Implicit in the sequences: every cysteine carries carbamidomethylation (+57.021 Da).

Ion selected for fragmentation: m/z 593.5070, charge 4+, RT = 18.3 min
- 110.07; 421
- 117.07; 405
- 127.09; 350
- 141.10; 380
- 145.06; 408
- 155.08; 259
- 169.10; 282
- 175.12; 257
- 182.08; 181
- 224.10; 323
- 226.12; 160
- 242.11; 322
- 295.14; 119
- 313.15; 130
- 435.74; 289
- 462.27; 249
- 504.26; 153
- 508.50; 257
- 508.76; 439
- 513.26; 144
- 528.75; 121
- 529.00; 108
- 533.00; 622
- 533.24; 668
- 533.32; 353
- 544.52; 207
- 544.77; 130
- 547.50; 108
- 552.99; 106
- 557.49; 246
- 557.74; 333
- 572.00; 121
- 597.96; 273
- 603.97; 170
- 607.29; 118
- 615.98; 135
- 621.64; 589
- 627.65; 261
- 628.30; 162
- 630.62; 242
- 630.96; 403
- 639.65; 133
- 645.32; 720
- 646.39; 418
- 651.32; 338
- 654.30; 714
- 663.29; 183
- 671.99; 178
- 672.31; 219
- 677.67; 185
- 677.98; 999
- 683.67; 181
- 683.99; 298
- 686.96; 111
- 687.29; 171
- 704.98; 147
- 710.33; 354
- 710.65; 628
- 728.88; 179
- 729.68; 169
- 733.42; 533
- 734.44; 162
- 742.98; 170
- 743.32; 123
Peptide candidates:
1. SGPAAS(ph)EHS(ph)HRSHHSLASSLR: 50%
2. SGPAAS(ph)EHSHRS(ph)HHSLASSLR: 35%
3. SGPAASEHS(ph)HRS(ph)HHSLASSLR: 10%
The fragments leave the site open.
Protein match: Segment polarity protein dishevelled homolog DVL-3 (DVL3, Q92997)
Taxon: Homo sapiens
Assignments for the leading candidate:
- 110.07; 421 = imm(H)
- 117.07; 405 = a2
- 127.09; 350 = none
- 141.10; 380 = none
- 145.06; 408 = b2
- 155.08; 259 = none
- 169.10; 282 = none
- 175.12; 257 = y1
- 182.08; 181 = none
- 224.10; 323 = b3-H2O
- 226.12; 160 = internal-GPA
- 242.11; 322 = b3
- 295.14; 119 = b4-H2O
- 313.15; 130 = b4
- 435.74; 289 = y8^2
- 462.27; 249 = y4
- 504.26; 153 = none
- 508.50; 257 = none
- 508.76; 439 = none
- 513.26; 144 = none
- 528.75; 121 = none
- 529.00; 108 = none
- 533.00; 622 = none
- 533.24; 668 = none
- 533.32; 353 = none
- 544.52; 207 = none
- 544.77; 130 = none
- 547.50; 108 = none
- 552.99; 106 = none
- 557.49; 246 = y19^4
- 557.74; 333 = y19^4 isotope
- 572.00; 121 = none
- 597.96; 273 = none
- 603.97; 170 = none
- 607.29; 118 = none
- 615.98; 135 = none
- 621.64; 589 = none
- 627.65; 261 = none
- 628.30; 162 = none
- 630.62; 242 = none
- 630.96; 403 = none
- 639.65; 133 = none
- 645.32; 720 = none
- 646.39; 418 = y6
- 651.32; 338 = none
- 654.30; 714 = none
- 663.29; 183 = y16^3
- 671.99; 178 = none
- 672.31; 219 = none
- 677.67; 185 = none
- 677.98; 999 = none
- 683.67; 181 = none
- 683.99; 298 = none
- 686.96; 111 = y17^3
- 687.29; 171 = y17^3 isotope
- 704.98; 147 = none
- 710.33; 354 = none
- 710.65; 628 = none
- 728.88; 179 = y13-H3PO4^2
- 729.68; 169 = none
- 733.42; 533 = y7
- 734.44; 162 = none
- 742.98; 170 = y19^3
- 743.32; 123 = none

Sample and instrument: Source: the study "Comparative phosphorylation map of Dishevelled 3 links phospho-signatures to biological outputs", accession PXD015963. Species sampled: Homo sapiens. Sample conditions: strain: HEK293T; material: cells, anti-FLAG immunoprecipitate (DVL3 gel band); genotype: FLAG-DVL3 overexpression; treatment: CK1ε co-expression; extract: TiO2 phosphopeptide enrichment. The enzyme used for digestion was trypsin. Peptides were fragmented with HCD and the spectra were recorded on LTQ Orbitrap Elite.